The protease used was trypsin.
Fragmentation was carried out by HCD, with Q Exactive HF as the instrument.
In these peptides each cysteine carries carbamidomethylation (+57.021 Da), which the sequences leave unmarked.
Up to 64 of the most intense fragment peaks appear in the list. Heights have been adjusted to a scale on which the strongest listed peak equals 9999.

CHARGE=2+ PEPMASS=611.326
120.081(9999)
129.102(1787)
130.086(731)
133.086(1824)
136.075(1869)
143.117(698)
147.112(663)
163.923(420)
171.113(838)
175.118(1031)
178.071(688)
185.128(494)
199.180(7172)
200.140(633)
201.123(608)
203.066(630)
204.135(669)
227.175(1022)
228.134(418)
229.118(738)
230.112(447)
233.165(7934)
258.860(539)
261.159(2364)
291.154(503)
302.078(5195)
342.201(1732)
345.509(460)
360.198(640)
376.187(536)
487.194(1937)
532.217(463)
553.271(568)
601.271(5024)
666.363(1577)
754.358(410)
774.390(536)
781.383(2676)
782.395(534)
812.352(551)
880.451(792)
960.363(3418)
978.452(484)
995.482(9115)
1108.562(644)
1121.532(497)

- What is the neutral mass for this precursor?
  The value is 1220.637 Da, the product of (m/z − 1.00728) and 2.

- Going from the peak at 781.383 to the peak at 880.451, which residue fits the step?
  The residue matching the gap of 99.068 is valine (V), residue mass 99.068.

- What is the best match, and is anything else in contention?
  1) IIDVDITNYR, very high

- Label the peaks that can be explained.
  {"imm Y": 136.075, "y1": 175.118, "a2": 199.180, "b2": 227.175, "b3": 342.201, "y4": 553.271, "y5": 666.363, "y6": 781.383, "y7": 880.451, "y8-NH3": 978.452, "y8": 995.482, "y9": 1108.562}

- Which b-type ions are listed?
  b2 and b3.

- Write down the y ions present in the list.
  y1, y4, y5, y6, y7, y8 and y9.